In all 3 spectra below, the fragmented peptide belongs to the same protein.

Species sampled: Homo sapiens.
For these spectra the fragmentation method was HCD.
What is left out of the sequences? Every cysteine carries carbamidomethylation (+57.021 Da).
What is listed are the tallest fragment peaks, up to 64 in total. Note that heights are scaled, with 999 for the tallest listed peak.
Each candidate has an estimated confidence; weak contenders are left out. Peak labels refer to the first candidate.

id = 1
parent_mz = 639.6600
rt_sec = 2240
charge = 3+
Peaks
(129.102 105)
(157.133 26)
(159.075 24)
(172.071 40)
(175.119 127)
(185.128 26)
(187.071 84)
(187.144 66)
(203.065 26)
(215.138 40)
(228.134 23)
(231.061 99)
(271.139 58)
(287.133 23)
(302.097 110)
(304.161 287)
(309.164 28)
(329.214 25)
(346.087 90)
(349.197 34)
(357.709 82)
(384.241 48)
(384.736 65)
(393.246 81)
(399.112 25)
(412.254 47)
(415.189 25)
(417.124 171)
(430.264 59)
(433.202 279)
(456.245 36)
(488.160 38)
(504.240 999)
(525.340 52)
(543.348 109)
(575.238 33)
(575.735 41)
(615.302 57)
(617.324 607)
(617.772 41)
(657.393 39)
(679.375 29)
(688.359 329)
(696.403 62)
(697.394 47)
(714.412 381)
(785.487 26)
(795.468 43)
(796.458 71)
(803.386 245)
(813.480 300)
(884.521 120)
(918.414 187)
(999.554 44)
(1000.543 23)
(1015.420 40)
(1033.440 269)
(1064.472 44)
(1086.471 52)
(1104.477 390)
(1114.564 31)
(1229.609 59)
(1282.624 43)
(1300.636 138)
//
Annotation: 504.240 = y4 | 617.324 = y5 | 1104.477 = y10 | 714.412 = b7 | 688.359 = y6 | 813.480 = b8 | 304.161 = y2 | 433.202 = y3 | 1033.440 = y9 | 803.386 = y7 | 918.414 = y8 | 417.124 = internal ADDD | 1300.636 = b13 | 175.119 = y1 | 884.521 = b9 | 302.097 = internal ADD | 543.348 = b5 | 231.061 = internal DD | 346.087 = internal DDD | 187.071 = internal AD | 357.709 = b7 2+ | 796.458 = b8-NH3 | 187.144 = internal LT-CO | 696.403 = b7-H2O | 430.264 = b4 | 271.139 = internal NGV | 615.302 = b12 2+ | 525.340 = b5-H2O | 1086.471 = y10-H2O | 412.254 = b4-H2O | 795.468 = b8-H2O | 1282.624 = b13-H2O | 215.138 = internal LT | 1015.420 = y9-H2O | 172.071 = internal NG | 657.393 = b6 | 349.197 = b7-NH3 2+ | 1114.564 = b11 | 309.164 = y5 2+ | 157.133 = internal AL-CO | 785.487 = a8 | 185.128 = internal AL | 203.065 = internal DD-CO | 415.189 = y3-H2O | 329.214 = b3 | 159.075 = internal AD-CO | 287.133 = y2-NH3 | 228.134 = internal IN
Assignment: KSLTINGVADDDALAEER [very likely]

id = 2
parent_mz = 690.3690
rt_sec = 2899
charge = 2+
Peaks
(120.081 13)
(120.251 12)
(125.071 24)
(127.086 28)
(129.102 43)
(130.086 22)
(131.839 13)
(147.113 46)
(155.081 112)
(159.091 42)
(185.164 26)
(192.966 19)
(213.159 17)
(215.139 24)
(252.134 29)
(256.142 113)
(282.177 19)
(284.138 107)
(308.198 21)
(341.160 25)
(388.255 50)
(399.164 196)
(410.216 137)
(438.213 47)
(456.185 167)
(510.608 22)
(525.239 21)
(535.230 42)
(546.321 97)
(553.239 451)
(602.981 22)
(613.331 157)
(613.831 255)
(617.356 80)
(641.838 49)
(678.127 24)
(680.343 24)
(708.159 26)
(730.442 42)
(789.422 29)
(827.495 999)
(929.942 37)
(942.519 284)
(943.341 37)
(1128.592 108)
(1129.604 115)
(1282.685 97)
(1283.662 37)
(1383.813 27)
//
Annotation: 827.495 = y9 | 553.239 = b5 | 942.519 = y10 | 399.164 = internal PWD | 456.185 = internal GPWD | 613.331 = y12 2+ | 410.216 = a4 | 1129.604 = y11 M+1 | 256.142 = internal PW-CO | 155.081 = b2 | 1128.592 = y11 | 284.138 = internal PW | 546.321 = y6 | 1282.685 = y13 | 617.356 = y7 | 388.255 = y4 | 641.838 = y13 2+ | 438.213 = b4 | 147.113 = y1 | 129.102 = y1-H2O | 535.230 = b5-H2O | 159.091 = immonium W | 730.442 = y8 | 252.134 = b3 | 127.086 = a2 | 341.160 = internal GPW | 130.086 = y1-NH3
Assignment: PGPWDPLASAAGLK [near certain]

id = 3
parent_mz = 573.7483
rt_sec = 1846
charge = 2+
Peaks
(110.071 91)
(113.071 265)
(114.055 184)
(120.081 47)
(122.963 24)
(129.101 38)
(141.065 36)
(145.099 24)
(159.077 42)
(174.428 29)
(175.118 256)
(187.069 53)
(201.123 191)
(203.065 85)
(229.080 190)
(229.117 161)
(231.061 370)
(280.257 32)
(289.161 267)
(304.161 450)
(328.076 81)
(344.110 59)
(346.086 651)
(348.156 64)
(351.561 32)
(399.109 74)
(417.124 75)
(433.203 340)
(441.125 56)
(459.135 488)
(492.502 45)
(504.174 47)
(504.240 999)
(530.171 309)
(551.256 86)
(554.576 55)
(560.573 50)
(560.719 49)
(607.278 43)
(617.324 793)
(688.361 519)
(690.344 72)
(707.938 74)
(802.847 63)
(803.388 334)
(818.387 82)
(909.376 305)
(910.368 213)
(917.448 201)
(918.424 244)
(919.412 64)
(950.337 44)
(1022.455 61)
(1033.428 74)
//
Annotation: 504.240 = y4 | 617.324 = y5 | 346.086 = internal DDD | 688.361 = y6 | 459.135 = b4 | 304.161 = y2 | 231.061 = internal DD | 433.203 = y3 | 803.388 = y7 | 530.171 = b5 | 175.118 = y1 | 229.080 = b2 | 114.055 = b1 | 203.065 = internal DD-CO | 417.124 = internal DDDA | 344.110 = b3 | 441.125 = b4-H2O | 187.069 = internal DA | 159.077 = internal DA-CO
Assignment: (ac)-ADDDALAEER [near certain]

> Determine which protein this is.
DnaJ homolog subfamily B member 6 (DNAJB6, O75190).

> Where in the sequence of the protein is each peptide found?
KSLTINGVADDDALAEER (225-242), ADDDALAEER (233-242), PGPWDPLASAAGLK (289-302).

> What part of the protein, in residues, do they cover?
32 of 326 residues covered (10%).